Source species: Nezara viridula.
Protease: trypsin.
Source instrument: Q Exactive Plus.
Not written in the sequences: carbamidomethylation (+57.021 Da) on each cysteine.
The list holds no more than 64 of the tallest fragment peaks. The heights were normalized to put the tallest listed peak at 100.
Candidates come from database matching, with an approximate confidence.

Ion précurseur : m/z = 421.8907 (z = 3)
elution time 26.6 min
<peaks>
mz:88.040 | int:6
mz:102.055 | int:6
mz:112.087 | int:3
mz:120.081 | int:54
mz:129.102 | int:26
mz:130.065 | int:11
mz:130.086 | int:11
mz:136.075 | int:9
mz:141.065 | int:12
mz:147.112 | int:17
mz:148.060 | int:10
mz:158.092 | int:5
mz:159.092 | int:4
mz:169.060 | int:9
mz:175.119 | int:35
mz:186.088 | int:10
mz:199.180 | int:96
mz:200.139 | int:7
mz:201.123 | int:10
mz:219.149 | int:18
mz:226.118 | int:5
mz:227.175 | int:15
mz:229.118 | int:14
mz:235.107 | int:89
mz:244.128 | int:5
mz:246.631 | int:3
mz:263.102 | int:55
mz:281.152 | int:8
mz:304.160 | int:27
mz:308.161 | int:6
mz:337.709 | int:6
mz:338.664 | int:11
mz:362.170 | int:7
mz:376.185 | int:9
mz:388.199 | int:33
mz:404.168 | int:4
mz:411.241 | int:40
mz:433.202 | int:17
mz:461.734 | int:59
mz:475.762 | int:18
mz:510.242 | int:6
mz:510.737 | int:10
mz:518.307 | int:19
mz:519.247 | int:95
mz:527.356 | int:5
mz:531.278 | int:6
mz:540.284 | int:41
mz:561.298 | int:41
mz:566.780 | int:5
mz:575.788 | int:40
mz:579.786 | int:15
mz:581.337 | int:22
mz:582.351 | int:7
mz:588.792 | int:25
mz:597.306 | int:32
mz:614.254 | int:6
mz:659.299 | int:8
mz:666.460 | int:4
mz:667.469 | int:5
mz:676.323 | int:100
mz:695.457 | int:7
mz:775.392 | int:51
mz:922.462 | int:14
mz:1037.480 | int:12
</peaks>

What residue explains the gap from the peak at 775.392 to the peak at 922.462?
Taking the difference yields 147.070, in agreement with phenylalanine (F), residue mass 147.068.

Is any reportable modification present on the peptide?
No modifications to list.

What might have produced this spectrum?
* LIDFVDKEER, probability 0.99

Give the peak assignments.
y1 175.119; y2 304.160; y3 433.202; y4 561.298; y4^2 281.152; y5 676.323; y5^2 338.664; y6 775.392; y6^2 388.199; y7 922.462; y7^2 461.734; y7^3 308.161; y8 1037.480; y8^2 519.247; y9^2 575.788; b2 227.175; y1-NH3 158.092; y5-NH3 659.299; y8-H2O^2 510.242; y8-NH3^2 510.737; y9-H2O^2 566.780; a2 199.180; internal ID-CO 201.123; internal ID 229.118; internal DF-CO 235.107; internal DK 244.128; internal DF 263.102; internal DFV 362.170; internal IDF 376.185; immonium D 88.040; immonium E 102.055; immonium R-NH3 112.087; immonium F 120.081